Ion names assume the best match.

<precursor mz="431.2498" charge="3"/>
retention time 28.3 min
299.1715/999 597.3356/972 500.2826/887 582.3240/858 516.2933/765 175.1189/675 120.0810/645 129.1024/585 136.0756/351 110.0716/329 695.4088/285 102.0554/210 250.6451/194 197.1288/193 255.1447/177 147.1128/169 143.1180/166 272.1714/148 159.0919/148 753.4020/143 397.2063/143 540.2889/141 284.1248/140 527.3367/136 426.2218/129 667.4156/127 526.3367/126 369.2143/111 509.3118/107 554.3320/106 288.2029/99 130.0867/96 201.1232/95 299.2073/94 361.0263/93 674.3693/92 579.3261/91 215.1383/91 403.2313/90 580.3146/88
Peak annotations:
175.1189 y1 +R
403.2313 y3 +LD
500.2826 y4 +P
250.6451 y4(2+)
597.3356 y5 +P
299.1715 y5(2+)
299.2073 b3 +KGL
582.3240 b6 +PEG
695.4088 b7 +I
579.3261 y5-18
580.3146 y5-17
554.3320 a6
667.4156 a7
284.1248 int(PEG)
397.2063 int(GLPE)
102.0554 imm E
ID: KGLPEGIPPLDR
Reliability: near certain
Alternative assignments: n/a
Modified residues: none | Elemental formula: C58H98N16O17 | Theoretical neutral mass: 1290.7296 Da | Share of listed intensity explained: 54% | Backbone bonds with an ion: 6 of 11 | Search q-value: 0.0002 | Neutral mass: 1290.728 Da | Residues the ladder does not order: K1-L3, P4-G6, L10-D11

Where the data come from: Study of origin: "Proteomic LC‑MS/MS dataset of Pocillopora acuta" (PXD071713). In terms of species, the sample is from Pocillopora acuta. Protein cleavage by trypsin. Setup: Q Exactive HF, HCD.